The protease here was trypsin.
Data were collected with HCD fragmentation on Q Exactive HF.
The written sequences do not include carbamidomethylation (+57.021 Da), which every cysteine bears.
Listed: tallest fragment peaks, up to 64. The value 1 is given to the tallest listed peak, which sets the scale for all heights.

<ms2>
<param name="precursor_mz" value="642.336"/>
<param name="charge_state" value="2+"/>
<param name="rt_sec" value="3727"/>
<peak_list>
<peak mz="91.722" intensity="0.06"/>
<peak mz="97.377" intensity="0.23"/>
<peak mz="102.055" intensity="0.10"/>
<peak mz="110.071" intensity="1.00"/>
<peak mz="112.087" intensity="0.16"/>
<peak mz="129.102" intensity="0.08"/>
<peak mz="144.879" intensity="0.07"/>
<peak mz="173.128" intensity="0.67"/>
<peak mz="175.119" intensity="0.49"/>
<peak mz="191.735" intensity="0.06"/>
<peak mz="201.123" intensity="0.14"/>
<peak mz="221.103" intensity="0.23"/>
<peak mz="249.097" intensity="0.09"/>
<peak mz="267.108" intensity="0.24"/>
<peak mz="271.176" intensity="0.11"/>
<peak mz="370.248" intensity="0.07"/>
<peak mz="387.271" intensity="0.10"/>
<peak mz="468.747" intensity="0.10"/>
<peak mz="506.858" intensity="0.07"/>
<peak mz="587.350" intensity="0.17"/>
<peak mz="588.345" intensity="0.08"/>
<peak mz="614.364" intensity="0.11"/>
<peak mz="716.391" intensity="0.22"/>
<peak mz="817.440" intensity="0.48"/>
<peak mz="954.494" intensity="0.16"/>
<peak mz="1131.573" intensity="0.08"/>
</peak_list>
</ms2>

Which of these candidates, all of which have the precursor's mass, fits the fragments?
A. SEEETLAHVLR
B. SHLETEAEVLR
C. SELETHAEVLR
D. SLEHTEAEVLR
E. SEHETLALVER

D, sequence SLEHTEAEVLR.

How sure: 99%
Assigned peaks: 175.119 (y1), 387.271 (y3), 587.350 (y5), 716.391 (y6), 817.440 (y7), 954.494 (y8), 201.123 (b2), 271.176 (y2-NH3), 370.248 (y3-NH3), 468.747 (y8-H2O^2), 173.128 (a2), 249.097 (EH-H2O internal), 267.108 (EH internal), 102.055 (imm E), 110.071 (imm H), 112.087 (imm R-NH3)